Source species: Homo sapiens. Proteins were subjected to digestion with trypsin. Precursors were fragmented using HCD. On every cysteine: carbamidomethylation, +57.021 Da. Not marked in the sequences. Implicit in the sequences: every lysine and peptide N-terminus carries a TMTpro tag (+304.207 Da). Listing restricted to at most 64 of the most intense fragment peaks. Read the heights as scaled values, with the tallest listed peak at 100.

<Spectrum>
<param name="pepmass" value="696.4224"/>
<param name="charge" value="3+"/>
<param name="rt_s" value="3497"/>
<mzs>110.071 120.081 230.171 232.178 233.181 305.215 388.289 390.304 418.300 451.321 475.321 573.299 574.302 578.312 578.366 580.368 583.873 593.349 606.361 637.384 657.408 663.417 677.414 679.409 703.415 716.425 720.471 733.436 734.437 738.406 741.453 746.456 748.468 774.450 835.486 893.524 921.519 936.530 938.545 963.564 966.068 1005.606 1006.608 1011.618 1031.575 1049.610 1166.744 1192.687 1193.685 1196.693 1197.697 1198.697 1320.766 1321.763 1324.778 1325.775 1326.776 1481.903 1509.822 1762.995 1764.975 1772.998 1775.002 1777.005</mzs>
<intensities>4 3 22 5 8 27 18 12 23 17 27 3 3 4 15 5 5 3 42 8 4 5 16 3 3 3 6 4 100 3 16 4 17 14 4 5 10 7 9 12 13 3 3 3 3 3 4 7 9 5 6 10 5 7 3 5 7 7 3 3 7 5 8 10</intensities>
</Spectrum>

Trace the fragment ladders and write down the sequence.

The 3+ precursor ion, m/z 696.4224, has neutral mass 2086.245 Da.

y series, reading in from the C-terminus, initial value water plus a proton (19.018):
y1 451.321: +432.303 = K(+304.21)
y2 580.368: +129.047 = E
y3 637.384: +57.016 = G
y4 734.437: +97.053 = P
y5 1166.744: +432.307 = K(+304.21)
y? 1481.903: +315.159 = a gap of unknown composition
Delta mass, final y ion to intact peptide (MH+): 605.35 = a gap of unknown composition

b ions read from the N-terminal end; the starting point is a proton (1.007):
b1 418.300: +417.293 = L/I with the terminal +304.21
b2 475.321: +57.021 = G
b3 606.361: +131.040 = M
b4 703.415: +97.054 = P
b5 774.450: +71.035 = A
b6 921.519: +147.069 = F

Calculated mass 2086.243 Da; matched peptide LGMPAFKPGEK. The ladders do not distinguish L from I.

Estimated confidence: almost certain, 99%
Assignments: y1 = 451.321, y2 = 580.368, y3 = 637.384, y4 = 734.437, y5 = 1166.744, y5++ = 583.873, y6++ = 657.408, y8 = 1481.903, y8++ = 741.453, y10++ = 835.486, b1 = 418.300, b2 = 475.321, b3 = 606.361, b4 = 703.415, b5 = 774.450, b6 = 921.519, b7++ = 677.414, y4-H2O = 716.425, a1 = 390.304, a3 = 578.366, a5 = 746.456, a6 = 893.524, int. PAFK = 748.468, immonium F = 120.081, tag ion = 305.215